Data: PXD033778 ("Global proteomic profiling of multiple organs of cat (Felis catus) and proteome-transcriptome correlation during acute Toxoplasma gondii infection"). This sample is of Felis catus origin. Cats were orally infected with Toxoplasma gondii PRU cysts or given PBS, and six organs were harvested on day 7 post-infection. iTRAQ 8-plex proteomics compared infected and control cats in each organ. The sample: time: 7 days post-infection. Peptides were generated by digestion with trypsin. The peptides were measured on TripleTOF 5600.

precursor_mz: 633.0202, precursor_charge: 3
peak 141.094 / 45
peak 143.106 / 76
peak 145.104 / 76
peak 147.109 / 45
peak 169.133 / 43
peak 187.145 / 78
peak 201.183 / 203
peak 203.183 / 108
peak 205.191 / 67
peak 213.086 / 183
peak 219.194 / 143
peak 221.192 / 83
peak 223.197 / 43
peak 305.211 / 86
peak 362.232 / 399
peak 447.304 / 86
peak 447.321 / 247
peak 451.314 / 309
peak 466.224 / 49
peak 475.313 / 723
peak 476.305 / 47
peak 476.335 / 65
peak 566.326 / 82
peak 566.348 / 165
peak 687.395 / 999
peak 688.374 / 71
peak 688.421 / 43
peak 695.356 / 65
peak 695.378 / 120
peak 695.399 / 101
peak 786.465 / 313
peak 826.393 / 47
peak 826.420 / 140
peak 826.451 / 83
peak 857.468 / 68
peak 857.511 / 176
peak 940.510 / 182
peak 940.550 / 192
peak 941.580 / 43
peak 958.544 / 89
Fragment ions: 687.395 = b4+, 475.313 = b2+, 362.232 = b1+, 786.465 = b5+, 451.314 = y1+, 447.321 = a2+, 940.550 = b7-H2O+, 213.086 = int(PD), 857.511 = b6+, 566.348 = y2+, 826.420 = y4+, 695.378 = y3+, 958.544 = b7+, 305.211 = cleaved tag
Best hit: (+304.21)-GLPDVATIMEDK(+304.21)
How sure: 99%
Mods: an iTRAQ 8-plex tag on the N-terminus and an iTRAQ 8-plex tag on K12
Calculated mass: 1896.0488 Da
Mass error: -5.3 ppm
Cleavages seen: 10 of 11
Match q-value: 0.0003
Organism: Felis catus
Precursor neutral mass: 1896.039 Da
Stretches of unproven order: P3-D4